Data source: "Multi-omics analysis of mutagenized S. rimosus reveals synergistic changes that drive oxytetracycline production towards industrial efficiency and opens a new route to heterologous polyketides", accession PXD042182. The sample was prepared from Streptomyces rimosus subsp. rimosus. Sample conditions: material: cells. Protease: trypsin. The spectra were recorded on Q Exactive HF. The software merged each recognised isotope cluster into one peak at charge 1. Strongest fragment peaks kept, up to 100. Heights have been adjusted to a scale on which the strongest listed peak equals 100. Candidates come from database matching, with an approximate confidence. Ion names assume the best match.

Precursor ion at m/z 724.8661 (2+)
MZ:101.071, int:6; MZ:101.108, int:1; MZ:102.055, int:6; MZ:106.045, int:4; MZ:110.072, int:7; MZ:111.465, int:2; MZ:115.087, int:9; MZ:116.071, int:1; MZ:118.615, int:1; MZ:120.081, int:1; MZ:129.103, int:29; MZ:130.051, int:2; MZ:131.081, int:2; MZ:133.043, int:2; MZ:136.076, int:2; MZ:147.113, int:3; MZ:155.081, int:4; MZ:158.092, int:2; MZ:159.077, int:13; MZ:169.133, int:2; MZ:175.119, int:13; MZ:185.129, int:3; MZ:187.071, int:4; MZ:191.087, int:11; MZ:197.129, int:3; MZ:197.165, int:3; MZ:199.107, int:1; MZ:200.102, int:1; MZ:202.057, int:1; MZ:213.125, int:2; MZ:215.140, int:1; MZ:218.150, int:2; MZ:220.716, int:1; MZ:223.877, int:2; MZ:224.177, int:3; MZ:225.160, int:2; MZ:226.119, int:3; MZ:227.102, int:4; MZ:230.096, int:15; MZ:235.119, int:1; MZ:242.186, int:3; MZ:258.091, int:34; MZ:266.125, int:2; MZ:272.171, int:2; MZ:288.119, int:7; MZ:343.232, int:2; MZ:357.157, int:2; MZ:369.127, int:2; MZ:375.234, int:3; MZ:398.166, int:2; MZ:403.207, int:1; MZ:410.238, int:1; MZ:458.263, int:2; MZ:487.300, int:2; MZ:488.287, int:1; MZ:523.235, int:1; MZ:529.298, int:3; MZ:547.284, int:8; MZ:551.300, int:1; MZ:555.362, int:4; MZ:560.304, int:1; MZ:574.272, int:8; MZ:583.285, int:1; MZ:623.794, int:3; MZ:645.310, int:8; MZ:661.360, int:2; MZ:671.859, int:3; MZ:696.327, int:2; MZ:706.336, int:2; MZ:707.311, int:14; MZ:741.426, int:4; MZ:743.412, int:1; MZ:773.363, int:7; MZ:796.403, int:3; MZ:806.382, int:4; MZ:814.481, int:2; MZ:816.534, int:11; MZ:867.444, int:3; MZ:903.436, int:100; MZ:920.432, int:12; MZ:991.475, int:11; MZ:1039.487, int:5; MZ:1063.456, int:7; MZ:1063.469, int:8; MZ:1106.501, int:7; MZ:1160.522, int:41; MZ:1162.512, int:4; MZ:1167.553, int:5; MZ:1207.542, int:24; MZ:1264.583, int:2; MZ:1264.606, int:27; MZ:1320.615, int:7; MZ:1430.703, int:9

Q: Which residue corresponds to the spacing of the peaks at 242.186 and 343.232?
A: Gap 101.046: threonine (T), residue mass 101.048.

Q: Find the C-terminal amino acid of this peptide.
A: It is arginine (R).

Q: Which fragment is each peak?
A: y1 at 175.12; y4 at 403.21; y6 at 574.27; y7 at 645.31; y8 at 773.36; y9 at 920.43; y10 at 991.48; y11 at 1106.50; y12 at 1207.54; y13 at 1320.62; b2 at 242.19; b3 at 343.23; b4 at 458.26; b5 at 529.30; y1-NH3 at 158.09; b2-H2O at 224.18; b2-NH3 at 225.16; a1 at 101.11; Q immonium at 101.07; F immonium at 120.08

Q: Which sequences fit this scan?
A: {"KLTDAFQAGNGNGR": 0.99}

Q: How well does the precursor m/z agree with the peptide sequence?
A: Calculated m/z: 724.8657; error: +0.6 ppm.

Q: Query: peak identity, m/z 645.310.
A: The annotation at m/z 645.310 is y7, which stands for the last 7 residues (AGNGNGR), charge 1+.

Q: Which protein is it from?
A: Translation initiation factor IF-2 (infB, A0ABY3YYQ4), residues 45 to 58.